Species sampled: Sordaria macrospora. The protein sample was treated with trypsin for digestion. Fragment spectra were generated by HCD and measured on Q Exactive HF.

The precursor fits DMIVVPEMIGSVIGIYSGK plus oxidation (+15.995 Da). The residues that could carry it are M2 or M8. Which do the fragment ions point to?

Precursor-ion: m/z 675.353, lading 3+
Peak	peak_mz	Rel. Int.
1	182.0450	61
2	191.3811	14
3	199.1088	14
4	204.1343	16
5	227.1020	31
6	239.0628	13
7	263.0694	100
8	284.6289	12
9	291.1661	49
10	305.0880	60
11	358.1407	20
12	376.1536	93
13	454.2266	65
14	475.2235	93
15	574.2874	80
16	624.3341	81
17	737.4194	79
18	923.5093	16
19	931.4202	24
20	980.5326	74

The modification is located at M2, i.e. DM(ox)IVVPEMIGSVIGIYSGK. Checked against b2 at 263.0694, b3 at 376.1536 and b4 at 475.2235: M2 fits, no fit for M8.

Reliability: 0.99
Fragment matches: 204.13 y2; 291.17 y3; 454.23 y4; 624.33 y6; 737.42 y7; 923.51 y9; 980.53 y10; 263.07 b2; 376.15 b3; 475.22 b4; 574.29 b5; 931.42 b8; 358.14 b3-H2O; 199.11 int. PE-CO; 227.10 int. PE